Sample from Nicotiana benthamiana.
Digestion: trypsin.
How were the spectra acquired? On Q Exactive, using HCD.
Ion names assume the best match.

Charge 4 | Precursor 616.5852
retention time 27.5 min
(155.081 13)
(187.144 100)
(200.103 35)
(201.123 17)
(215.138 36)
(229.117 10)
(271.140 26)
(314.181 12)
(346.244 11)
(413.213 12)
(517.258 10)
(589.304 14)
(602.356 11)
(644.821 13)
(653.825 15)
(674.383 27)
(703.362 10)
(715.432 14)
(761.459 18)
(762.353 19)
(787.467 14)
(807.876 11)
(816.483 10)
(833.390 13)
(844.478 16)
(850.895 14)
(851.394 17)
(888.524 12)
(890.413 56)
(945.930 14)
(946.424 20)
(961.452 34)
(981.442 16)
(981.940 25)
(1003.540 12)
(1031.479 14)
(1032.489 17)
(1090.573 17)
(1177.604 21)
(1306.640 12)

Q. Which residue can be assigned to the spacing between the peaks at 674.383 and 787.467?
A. For a gap of 113.084, the match is leucine or isoleucine (L/I), with residue mass 113.084.

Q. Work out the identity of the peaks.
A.
- 187.144: a2
- 201.123: y2-NH3
- 215.138: b2
- 229.117: EV internal
- 346.244: y3
- 589.304: y11 2+
- 602.356: b6
- 644.821: y12-H2O 2+
- 653.825: y12 2+
- 674.383: y6
- 703.362: y13 2+
- 715.432: b7
- 787.467: y7
- 816.483: b8
- 888.524: y8
- 1003.540: y9
- 1090.573: y10
- 1177.604: y11
- 1306.640: y12

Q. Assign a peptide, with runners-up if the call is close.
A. TLTGKTITLEVESSDTIDNVKAK
Assignment confidence: high

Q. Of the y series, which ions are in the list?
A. y3, y6, y7, y8, y9, y10, y11, y12 and y13.

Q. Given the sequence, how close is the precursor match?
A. The error is +0.1 ppm, given a calculated m/z of 616.5852.

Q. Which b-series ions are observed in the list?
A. b2, b6, b7 and b8.

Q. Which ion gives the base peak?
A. m/z 187.144: a2, the first 2 residues (TL), charge 1+, minus CO.